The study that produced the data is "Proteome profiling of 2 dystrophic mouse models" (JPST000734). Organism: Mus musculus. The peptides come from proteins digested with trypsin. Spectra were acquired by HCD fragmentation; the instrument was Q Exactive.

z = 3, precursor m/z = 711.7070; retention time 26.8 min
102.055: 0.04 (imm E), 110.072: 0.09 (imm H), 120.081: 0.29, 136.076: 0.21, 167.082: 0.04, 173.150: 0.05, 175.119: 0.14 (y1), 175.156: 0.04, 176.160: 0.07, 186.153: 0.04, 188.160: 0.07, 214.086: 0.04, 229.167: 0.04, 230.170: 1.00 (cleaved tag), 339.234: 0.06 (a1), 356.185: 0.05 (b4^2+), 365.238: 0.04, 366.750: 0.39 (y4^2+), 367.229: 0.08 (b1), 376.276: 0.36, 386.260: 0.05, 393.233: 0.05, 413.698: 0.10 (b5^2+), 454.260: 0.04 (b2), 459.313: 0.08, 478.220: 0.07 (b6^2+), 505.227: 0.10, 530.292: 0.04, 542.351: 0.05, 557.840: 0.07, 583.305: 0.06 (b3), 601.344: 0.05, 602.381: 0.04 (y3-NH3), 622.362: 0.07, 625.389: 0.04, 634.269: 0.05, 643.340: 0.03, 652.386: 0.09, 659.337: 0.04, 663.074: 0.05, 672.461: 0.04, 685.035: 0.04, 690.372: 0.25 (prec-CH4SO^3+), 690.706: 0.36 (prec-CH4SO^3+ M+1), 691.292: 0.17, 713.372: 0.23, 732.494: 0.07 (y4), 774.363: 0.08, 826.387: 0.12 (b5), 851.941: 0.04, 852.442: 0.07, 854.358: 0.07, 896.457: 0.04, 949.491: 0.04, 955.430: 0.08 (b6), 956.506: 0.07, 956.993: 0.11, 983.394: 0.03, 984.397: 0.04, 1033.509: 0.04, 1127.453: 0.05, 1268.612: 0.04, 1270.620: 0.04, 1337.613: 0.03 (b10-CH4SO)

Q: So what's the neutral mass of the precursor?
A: 2132.099 Da, which is the difference m/z − 1.00728 multiplied by 3.

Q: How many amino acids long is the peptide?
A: It has 14 residues.

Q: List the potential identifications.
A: [+229.1629]-HSEQDELM[+15.9949]ADISK[+229.1629]R (confident)